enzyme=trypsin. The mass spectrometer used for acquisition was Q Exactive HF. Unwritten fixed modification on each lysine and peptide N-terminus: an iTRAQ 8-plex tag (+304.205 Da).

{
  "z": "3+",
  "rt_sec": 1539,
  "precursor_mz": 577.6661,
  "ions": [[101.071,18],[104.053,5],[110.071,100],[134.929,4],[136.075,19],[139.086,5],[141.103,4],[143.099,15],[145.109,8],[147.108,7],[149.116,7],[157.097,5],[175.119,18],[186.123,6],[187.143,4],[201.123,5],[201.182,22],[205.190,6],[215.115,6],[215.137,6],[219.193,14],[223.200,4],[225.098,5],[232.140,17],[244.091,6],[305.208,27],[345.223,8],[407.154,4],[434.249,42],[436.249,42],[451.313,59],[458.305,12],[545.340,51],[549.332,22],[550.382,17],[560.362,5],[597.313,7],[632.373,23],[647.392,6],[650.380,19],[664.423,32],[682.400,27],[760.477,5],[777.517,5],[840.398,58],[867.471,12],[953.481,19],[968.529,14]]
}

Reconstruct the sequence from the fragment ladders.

The precursor, m/z 577.6661 with charge state 3+, has neutral mass 1729.976 Da.

In the y series, reading runs from the C-terminus and begins at water plus a proton (19.018):
y1 175.119: +156.101 = R
y2 232.140: +57.021 = G
y3 345.223: +113.083 = L/I
y4 458.305: +113.082 = L/I
y5 545.340: +87.035 = S
y6 682.400: +137.060 = H
y8 867.471: +185.071 = possibly A + N, or G + Q (order not shown)
y9 968.529: +101.058 = T
Beyond the last y ion, up to the whole peptide (MH+): 762.45 = residues left unassigned

b ions: N-terminus first, starting mass one proton (1.007):
b1 436.249: +435.242 = M with the terminal +304.21
b2 549.332: +113.083 = L/I
b3 650.380: +101.048 = T

Across the two ladders, b 650.380 to the complement of y 968.529: 113.08 = L/I

The steps fix MLTLT{185.071}HSLLGR, where a mass stands for residues that they leave open. Mass does not tell L from I, so L stands for either.

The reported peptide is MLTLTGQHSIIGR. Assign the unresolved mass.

GQ accounts for the 185.071 gap (calc. 185.080).
The whole peptide comes to 1729.982 Da, against 1729.976 measured.

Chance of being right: 99%
Identified fragments:
Imm-H: 110.071
y5: 545.340
y8^2: 434.249
b1: 436.249
y6: 682.400
b3-H2O: 632.373
b2: 549.332
b3: 650.380
y1: 175.119
Imm-Q: 101.071
y2: 232.140
y9: 968.529
y4: 458.305
y8: 867.471
y3: 345.223
y2-NH3: 215.115
internal LT: 215.137
internal HS: 225.098
internal SI: 201.123
Imm-M: 104.053
internal LT-CO: 187.143